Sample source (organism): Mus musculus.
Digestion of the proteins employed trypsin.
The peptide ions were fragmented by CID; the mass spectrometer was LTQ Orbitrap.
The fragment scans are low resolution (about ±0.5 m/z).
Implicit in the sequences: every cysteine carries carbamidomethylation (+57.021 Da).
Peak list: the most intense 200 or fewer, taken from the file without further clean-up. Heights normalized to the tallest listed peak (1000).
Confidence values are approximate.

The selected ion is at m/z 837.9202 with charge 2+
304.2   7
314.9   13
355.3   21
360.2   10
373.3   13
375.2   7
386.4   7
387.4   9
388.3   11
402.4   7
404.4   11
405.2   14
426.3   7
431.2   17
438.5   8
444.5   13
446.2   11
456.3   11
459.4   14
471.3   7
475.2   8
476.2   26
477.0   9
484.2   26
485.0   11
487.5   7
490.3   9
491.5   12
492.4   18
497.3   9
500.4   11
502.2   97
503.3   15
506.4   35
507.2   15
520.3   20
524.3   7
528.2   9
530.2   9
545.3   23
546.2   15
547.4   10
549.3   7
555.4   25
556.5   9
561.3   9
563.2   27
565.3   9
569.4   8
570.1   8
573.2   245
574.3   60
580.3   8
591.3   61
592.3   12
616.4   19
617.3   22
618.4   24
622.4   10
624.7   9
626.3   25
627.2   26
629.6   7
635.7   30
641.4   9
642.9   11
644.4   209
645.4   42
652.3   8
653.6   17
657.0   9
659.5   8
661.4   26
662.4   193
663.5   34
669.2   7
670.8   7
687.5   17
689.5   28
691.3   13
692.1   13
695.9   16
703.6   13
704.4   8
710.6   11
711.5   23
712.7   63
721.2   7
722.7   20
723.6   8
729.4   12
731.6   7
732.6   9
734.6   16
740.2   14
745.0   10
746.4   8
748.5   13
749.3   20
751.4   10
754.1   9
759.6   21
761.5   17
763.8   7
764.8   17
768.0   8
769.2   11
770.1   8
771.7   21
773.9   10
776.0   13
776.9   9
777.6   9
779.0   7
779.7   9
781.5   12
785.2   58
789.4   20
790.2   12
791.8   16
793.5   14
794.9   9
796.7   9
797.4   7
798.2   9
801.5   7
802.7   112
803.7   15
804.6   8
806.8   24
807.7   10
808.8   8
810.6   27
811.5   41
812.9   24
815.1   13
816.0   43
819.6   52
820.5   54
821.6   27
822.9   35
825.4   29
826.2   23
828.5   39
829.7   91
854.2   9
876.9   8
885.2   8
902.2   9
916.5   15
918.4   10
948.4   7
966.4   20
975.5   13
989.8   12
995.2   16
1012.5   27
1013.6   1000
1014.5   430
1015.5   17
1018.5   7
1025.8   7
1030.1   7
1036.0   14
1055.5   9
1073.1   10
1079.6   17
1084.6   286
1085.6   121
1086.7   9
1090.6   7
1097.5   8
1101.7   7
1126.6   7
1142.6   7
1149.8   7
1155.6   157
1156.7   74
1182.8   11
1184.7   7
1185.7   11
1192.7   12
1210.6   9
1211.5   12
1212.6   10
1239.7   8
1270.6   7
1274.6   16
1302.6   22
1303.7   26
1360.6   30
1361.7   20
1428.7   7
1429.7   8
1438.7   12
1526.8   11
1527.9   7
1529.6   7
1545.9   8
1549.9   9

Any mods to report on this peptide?
No modification to report.

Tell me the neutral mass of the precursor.
1673.826 Da; that is (m/z − 1.00728) times 2.

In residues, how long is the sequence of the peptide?
The peptide is 18 residues long.

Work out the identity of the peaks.
y7 661.4
y11 1013.6
y12 +A 1084.6
y13 +A 1155.6
y14 +F 1302.6
b6 591.3
b7 +A 662.4
b15 1360.6
y9-H2O 811.5
b4-H2O 355.3
b5-H2O 502.2
b6-H2O 573.2
b9-H2O 828.5
a6 563.2
b7-H2O or y7-NH3 644.4
b5-H2O isotope 503.3
b6 isotope 592.3
b7 isotope 663.5
y12 isotope 1085.6
y13 isotope 1156.7
b15 isotope 1361.7

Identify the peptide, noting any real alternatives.
SVDAFAAPSPASTASPAK - high

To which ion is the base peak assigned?
Assignment for m/z 1013.6: y11, i.e. the last 11 residues (PSPASTASPAK), charge 1+.

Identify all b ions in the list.
b6, b7 and b15.

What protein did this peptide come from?
Clathrin coat assembly protein AP180 (Snap91, Q61548), residues 613 to 630.

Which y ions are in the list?
y7, y11, y12, y13 and y14.